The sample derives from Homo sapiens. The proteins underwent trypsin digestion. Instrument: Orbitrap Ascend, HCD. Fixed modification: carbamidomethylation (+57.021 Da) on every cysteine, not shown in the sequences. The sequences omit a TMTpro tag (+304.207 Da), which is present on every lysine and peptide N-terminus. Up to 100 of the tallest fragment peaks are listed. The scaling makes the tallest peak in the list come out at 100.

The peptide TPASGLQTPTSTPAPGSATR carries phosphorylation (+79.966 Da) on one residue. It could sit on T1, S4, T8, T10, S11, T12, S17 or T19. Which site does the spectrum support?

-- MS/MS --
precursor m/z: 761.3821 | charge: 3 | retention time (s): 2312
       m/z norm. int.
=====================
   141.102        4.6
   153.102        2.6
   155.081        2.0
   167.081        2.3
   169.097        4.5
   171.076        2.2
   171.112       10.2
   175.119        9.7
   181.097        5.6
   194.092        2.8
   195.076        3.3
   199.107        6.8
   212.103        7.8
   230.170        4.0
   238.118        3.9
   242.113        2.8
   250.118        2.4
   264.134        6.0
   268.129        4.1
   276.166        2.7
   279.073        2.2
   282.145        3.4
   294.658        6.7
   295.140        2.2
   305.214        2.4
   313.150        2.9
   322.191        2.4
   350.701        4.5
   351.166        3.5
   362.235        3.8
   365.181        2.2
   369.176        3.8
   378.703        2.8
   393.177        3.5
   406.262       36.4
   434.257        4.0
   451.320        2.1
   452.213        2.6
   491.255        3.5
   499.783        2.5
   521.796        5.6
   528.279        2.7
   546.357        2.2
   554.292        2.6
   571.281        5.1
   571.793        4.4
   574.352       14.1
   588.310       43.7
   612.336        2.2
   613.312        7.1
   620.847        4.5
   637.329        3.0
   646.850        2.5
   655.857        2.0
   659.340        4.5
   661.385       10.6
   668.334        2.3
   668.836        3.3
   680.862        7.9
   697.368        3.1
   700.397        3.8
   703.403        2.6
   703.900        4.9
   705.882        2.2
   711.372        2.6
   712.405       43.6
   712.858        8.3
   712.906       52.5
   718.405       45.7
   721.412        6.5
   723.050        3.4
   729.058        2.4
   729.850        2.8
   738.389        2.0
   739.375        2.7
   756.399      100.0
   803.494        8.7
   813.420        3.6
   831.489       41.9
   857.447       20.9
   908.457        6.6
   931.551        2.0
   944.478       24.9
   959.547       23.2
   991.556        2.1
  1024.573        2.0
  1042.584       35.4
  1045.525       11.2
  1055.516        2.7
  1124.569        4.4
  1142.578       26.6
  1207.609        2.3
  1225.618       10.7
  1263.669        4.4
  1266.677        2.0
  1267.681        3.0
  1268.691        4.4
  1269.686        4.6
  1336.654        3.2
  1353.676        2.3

T8 bears the modification, and the peptide is TPASGLQT(ph)PTSTPAPGSATR. The ions y12++ at 571.793, y11 at 1045.525 and y12 at 1142.578 fit T8 and not T10. With the modification on T8 there is a fit to y10 at 944.478, y11 at 1045.525 and y12 at 1142.578; with it on S11 there is not. b5 at 718.405, b6 at 831.489 and b7 at 959.547 will fit T8 but will not fit S4.

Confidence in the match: 0.99
Peaks accounted for: internal-PA-CO (141.10); internal-PG (155.08); internal-PA (169.10); internal-GL (171.11); y1 (175.12); internal-PT-H2O (181.10); internal-PT (199.11); internal-PGS (242.11); y2 (276.17); internal-T(ph)P (279.07); y6++ (294.66); intact tag (305.21); internal-PASG (313.15); y8++ (378.70); b1 (406.26); y5 (491.26); a3 (546.36); internal-PASGLQ (554.29); y6-NH3 (571.28); y12++ (571.79); b3 (574.35); y6 (588.31); y13-H3PO4++ (613.31); y7 (659.34); b4 (661.39); b5-H2O (700.40); b5 (718.41); y8-H2O (738.39); y8-NH3 (739.38); y8 (756.40); a6 (803.49); b6 (831.49); y9 (857.45); a7 (931.55); y10 (944.48); b7 (959.55); b8-H3PO4 (1042.58); y11 (1045.53); y12-H2O (1124.57); y12 (1142.58); y13-H3PO4 (1225.62); y14-H3PO4 (1353.68)